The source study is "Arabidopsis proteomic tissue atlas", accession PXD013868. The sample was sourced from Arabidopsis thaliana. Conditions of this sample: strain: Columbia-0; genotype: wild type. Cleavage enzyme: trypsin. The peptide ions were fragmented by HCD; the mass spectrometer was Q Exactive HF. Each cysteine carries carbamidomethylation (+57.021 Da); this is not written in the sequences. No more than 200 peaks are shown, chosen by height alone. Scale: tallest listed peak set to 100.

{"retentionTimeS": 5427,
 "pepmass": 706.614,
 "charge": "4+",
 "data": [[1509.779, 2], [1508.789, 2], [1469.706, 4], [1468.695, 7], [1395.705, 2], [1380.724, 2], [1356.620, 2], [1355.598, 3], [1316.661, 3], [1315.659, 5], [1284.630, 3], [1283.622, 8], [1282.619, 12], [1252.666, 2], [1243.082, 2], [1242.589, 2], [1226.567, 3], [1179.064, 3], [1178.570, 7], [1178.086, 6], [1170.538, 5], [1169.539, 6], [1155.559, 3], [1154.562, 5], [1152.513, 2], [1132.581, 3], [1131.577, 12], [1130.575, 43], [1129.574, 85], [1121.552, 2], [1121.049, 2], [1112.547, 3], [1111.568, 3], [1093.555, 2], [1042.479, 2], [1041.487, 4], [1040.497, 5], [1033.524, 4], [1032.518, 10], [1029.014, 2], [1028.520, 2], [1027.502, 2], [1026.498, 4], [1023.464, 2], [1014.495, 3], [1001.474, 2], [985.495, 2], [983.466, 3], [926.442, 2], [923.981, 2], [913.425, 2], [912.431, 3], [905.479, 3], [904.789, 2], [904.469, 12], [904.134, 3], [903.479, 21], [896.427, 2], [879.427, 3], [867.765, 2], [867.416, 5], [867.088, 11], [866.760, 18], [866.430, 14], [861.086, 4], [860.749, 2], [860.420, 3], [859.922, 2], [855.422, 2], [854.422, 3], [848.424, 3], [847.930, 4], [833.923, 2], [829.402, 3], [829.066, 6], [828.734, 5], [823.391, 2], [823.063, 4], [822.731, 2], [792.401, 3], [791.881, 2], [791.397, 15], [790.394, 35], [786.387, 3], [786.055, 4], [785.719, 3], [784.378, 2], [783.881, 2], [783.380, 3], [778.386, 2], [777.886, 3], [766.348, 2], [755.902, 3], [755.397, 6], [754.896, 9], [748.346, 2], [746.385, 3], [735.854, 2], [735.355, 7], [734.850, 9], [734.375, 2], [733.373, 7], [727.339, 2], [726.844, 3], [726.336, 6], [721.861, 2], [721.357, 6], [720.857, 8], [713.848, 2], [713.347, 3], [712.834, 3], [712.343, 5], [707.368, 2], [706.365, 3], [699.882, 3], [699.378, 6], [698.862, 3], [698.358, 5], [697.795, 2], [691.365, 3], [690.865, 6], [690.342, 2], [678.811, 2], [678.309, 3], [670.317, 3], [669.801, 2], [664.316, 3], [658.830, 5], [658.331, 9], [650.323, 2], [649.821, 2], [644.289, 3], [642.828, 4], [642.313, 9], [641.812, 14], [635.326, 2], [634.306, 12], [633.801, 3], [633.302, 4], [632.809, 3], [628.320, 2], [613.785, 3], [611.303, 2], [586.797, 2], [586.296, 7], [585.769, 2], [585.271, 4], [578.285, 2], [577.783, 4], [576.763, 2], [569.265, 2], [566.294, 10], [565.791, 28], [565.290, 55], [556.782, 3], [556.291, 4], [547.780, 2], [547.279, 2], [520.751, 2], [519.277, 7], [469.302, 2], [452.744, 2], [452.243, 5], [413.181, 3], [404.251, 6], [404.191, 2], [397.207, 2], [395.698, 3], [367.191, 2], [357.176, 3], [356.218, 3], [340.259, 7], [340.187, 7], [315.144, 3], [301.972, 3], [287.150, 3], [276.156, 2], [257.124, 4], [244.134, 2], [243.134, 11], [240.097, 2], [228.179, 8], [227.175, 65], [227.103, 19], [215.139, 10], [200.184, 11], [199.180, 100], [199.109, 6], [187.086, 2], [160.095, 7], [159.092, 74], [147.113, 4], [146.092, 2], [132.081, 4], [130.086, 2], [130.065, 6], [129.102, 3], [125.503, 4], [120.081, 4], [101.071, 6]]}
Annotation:
199.18 a2+
1129.57 y10+
159.09 immonium W
227.18 b2+
565.29 y10++
1130.58 y10+ M+1
790.39 y7+
565.79 y10++ M+1
903.48 y8+
227.10 int PE
866.76 y22+++ M+1
791.40 y7+ M+1
866.43 y22+++
1131.58 y10+ M+2
634.31 y5+
243.13 int LE
200.18 a2+ M+1
867.09 y22+++ M+2
1032.52 y9+
215.14 int LE-CO
566.29 y10++ M+2
658.33 y11++
754.90 b13++
228.18 b2+ M+1
519.28 y4+
160.10 immonium W M+1
340.19 int PEL
340.26 b3+
733.37 y6+
404.25 y3+
755.40 b13++ M+1
199.11 int PE-CO
829.07 y21+++ M+1
690.87 b12++
101.07 immonium Q
867.42 y22+++ M+3
658.83 y11++ M+1
452.24 y8++
828.73 y21+++
1315.66 y11+
786.06 y20+++ M+1
1033.52 y9+ M+1
120.08 immonium F
257.12 int QQ
847.93 b14++
147.11 y1+
556.29 y10-H2O++
786.39 y20+++ M+2
785.72 y20+++
1111.57 y10-H2O+
129.10 y1-H2O+
356.22 int LLE
1316.66 y11+ M+1
413.18 int WPE
1132.58 y10+ M+3
792.40 y7+ M+2
556.78 y10-NH3++
691.37 b12++ M+1
395.70 y7++
287.15 int QW-CO
315.14 int QW
829.40 y21+++ M+2
755.90 b13++ M+2
746.39 b13-NH3++
357.18 int LEN
1112.55 y10-NH3+
860.42 y14++ M+1
611.30 int PELGVD
1243.08 y21++ M+1
649.82 y11-NH3++
469.30 b4+
650.32 y11-NH3++ M+1
404.19 int FQQ
734.38 y6+ M+1
1242.59 y21++
1380.72 b12+
1121.55 y19++ M+1
1508.79 b13+
1028.52 y17++
859.92 y14++
1252.67 b11+
130.09 y1-NH3+
276.16 y2+
367.19 y6++
452.74 y8++ M+1
1029.01 y17++ M+1
1121.05 y19++
397.21 int PELG
Assignment: ILLENGQSHLFQQWPELGVDDKEK (99%)
Modifications: none
Formula: C127H195N33O40
Calculated mass: 2822.4239 Da
Intensity explained: 70%
Backbone bonds with an ion: 19 of 23
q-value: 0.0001
Neutral mass: 2822.427 Da
Stretches of unproven order: G6-Q7, S8-L10